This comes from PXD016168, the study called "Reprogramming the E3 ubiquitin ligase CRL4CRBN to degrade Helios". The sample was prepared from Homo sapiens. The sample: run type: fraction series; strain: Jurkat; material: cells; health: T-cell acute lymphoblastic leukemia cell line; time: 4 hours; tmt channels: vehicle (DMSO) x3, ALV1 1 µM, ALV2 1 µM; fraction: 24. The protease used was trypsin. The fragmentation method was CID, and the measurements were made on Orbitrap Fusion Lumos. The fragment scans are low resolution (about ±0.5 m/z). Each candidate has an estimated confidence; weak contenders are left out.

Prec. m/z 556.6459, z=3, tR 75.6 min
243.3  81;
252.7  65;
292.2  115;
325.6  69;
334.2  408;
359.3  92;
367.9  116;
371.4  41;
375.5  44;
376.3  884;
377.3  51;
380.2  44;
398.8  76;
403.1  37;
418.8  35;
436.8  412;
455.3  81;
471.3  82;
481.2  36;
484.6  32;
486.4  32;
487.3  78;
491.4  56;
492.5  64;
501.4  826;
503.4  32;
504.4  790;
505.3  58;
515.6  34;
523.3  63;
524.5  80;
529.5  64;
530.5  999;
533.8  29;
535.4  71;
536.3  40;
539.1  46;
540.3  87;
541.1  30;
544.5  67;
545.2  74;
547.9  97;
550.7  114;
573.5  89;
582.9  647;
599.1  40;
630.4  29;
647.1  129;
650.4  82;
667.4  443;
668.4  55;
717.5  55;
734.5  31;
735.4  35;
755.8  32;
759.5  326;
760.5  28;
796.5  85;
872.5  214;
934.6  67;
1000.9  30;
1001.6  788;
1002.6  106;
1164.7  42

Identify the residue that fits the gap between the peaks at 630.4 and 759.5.
The two peaks differ by 129.1; this matches glutamate (E), residue mass 129.0.

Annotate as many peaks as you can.
376.3 → y1
504.4 → y2
252.7 → y2++
667.4 → y3
334.2 → y3++
796.5 → y4
398.8 → y4++
455.3 → y5++
529.5 → b3
630.4 → b4
759.5 → b5
872.5 → b6
436.8 → b6++
1001.6 → b7
1164.7 → b8
582.9 → b8++
647.1 → b9++
359.3 → y1-NH3
486.4 → y2-H2O
487.3 → y2-NH3
650.4 → y3-NH3
501.4 → a3 or b7++
550.7 → precursor-H2O+++
377.3 → y1 iso1
505.3 → y2 iso1
668.4 → y3 iso1
760.5 → b5 iso1
1002.6 → b7 iso1

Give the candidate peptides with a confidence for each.
  [+229.1629]-AVETELEYQK[+229.1629] - 0.99

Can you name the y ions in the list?
y1, y2, y3, y4 and y5.